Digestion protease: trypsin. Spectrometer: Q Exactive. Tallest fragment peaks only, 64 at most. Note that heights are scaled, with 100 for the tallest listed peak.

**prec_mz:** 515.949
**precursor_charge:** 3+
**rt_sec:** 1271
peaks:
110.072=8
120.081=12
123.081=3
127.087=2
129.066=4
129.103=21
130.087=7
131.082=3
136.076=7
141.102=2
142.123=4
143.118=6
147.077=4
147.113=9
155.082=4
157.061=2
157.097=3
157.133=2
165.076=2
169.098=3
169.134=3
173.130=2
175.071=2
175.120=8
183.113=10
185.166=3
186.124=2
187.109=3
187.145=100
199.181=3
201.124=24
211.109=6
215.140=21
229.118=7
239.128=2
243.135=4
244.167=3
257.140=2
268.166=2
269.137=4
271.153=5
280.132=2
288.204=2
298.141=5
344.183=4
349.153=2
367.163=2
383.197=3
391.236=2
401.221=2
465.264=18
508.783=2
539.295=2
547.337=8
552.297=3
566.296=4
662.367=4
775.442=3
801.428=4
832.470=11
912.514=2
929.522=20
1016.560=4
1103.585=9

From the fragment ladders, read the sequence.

In neutral form, the 3+ precursor at m/z 515.949 has a mass of 1544.825 Da.

y series from the C-terminal end, starting value H2O + H+ (19.018):
y1 147.113: +128.095 = K
y3 391.236: +244.123 = a gap that may be F + P, or L/I + M (this step gives no order)
y4 547.337: +156.101 = R
y5 662.367: +115.030 = D
y6 775.442: +113.075 = L/I
y7 832.470: +57.028 = G
y8 929.522: +97.052 = P
y9 1016.560: +87.038 = S
y10 1103.585: +87.025 = S
What remains between the final y ion and the whole peptide (MH+)? 442.25 = a stretch of undetermined residues

b ladder as read from the N-terminus, with a proton (1.007) as the base:
b2 215.140: +214.133 = a gap that may be L/I + T (this step gives no order)
b3 344.183: +129.043 = E

Across the two ladders, b 344.183 to the complement of y 1103.585: 99.07 = V

Sequence with mass gaps: <gap 214.133>EVSSPGLDR<gap 244.123>K. Any L could be I.

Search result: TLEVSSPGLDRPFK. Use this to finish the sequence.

Gap 214.133 -> TL (214.132)
Gap 244.123 -> PF (244.121)
Whole peptide: calculated 1544.820 Da, measured 1544.825.

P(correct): 0.99
Marked peaks: {"y1": 147.113, "y3": 391.236, "y4": 547.337, "y5": 662.367, "y6": 775.442, "y7": 832.470, "y8": 929.522, "y8(2+)": 465.264, "y9": 1016.560, "y9(2+)": 508.783, "y10": 1103.585, "y10(2+)": 552.297, "b2": 215.140, "b3": 344.183, "y1-H2O": 129.103, "y1-NH3": 130.087, "a2": 187.145, "internal PG-CO": 127.087, "internal SS-CO": 147.077, "internal PG": 155.082, "internal SS-H2O": 157.061, "internal VS-H2O": 169.098, "internal SS": 175.071, "internal VS": 187.109, "internal EV-CO": 201.124, "internal EV-H2O": 211.109, "internal EV": 229.118, "internal LE": 243.135, "internal PGL": 268.166, "internal PGLD": 383.197, "internal PGLDR": 539.295, "imm. F": 120.081}